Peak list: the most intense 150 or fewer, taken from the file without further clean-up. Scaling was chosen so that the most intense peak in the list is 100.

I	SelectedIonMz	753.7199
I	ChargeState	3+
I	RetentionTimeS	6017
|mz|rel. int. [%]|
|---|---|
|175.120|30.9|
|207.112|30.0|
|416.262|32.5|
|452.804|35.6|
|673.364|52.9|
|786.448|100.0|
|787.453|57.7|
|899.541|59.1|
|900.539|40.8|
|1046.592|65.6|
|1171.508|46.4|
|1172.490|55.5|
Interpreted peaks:
y1: 175.120
y3: 416.262
y5: 673.364
y6: 786.448
y6 isotope: 787.453
y7: 899.541
y7 isotope: 900.539
y8: 1046.592
Leading candidate: ESM(+15.99)VAHQTQNAFLLQEIQR
Match confidence: fairly confident
Lower-ranked matches: nothing close
Monoisotopic mass: 2258.1114 Da | Precursor mass error: +11.7 ppm | Cleavages seen: 6 of 18 | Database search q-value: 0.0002 | Protein match: PH domain-containing protein DDB_G0275795 (DDB_G0275795, Q1ZXL0) | Location: 679-697 | Species: Dictyostelium discoideum

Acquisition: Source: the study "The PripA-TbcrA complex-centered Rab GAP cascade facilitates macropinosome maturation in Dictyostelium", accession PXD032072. The origin of the sample is Dictyostelium discoideum. Protease used: trypsin. The spectra come from Q Exactive, and fragmentation was by HCD.